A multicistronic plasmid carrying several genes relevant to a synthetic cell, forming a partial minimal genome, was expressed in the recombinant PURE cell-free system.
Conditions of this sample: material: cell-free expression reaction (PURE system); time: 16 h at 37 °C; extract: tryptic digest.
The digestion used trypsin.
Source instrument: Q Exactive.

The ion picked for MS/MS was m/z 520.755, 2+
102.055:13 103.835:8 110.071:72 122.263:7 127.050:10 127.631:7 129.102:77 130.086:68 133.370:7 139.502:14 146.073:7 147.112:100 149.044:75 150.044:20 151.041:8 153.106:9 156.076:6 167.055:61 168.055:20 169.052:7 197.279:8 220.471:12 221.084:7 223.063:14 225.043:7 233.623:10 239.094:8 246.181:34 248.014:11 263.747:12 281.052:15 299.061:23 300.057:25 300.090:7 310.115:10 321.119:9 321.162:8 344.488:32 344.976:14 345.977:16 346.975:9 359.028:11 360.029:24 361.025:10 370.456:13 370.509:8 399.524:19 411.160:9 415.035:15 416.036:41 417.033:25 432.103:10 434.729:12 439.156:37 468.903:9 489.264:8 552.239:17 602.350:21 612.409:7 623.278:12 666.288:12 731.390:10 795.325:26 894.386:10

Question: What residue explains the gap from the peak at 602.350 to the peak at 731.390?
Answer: The residue matching the gap of 129.040 is glutamate (E), residue mass 129.043.

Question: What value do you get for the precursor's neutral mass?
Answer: It comes to 1039.495 Da, via (m/z − 1.00728) × 2.

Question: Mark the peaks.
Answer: y1 at 147.112, y2 at 246.181, y4 at 489.264, y5 at 602.350, y6 at 731.390, y7 2+ at 434.729, b3 at 310.115, b4 at 439.156, b5 at 552.239, b6 at 666.288, b7 at 795.325, b8 at 894.386, y1-H2O at 129.102, y1-NH3 at 130.086, a4 at 411.160, Imm-E at 102.055, Imm-H at 110.071

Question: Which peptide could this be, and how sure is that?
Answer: GDHELNEVK (confident)

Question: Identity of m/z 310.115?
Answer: m/z 310.115, ion b3, the first 3 residues (GDH), charge 1+.

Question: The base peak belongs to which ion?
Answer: The peak at m/z 147.112 is assigned to y1, which represents the last residue (K), charge 1+.

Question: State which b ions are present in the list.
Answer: b3, b4, b5, b6, b7 and b8.

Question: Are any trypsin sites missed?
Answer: None present.